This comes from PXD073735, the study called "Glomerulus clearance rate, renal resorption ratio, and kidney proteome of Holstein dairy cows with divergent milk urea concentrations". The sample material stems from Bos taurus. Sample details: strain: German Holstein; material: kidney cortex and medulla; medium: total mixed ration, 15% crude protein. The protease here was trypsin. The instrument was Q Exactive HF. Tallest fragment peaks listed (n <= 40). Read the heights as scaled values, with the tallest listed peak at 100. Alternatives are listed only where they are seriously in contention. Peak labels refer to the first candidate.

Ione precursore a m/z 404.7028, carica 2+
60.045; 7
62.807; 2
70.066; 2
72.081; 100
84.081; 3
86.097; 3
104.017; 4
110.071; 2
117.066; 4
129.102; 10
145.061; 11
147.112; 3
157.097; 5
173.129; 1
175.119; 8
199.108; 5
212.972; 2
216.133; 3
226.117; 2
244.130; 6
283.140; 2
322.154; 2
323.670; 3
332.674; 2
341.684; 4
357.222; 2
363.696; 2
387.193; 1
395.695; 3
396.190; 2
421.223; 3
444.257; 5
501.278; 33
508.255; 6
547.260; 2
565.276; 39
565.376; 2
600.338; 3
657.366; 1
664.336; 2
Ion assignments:
- a_1, 60.045
- imm(V), 72.081
- a_2, 117.066
- internal GV-CO, 129.102
- b_2, 145.061
- internal GV, 157.097
- y_1, 175.119
- a_3, 216.133
- b_3-H2O, 226.117
- b_3, 244.130
- y_5++, 283.140
- y_2, 322.154
- y_6-H2O++, 323.670
- y_6++, 332.674
- y_3-CH4SO, 357.222
- p-H2O++, 395.695
- p-NH3++, 396.190
- y_3, 421.223
- y_4-CH4SO, 444.257
- y_5-CH4SO, 501.278
- y_4, 508.255
- y_5-H2O, 547.260
- y_5, 565.276
- y_7-CH4SO, 657.366
- y_6, 664.336
Top candidate: SGVGSVM(ox)R (prob. 99%)
Chemical formula: C31H57N11O12S | Mass error: +0.2 ppm | Cleavages seen: 6 of 7 | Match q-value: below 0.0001 | Neutral mass: 807.391 Da | Order not shown by the fragments: S1-G2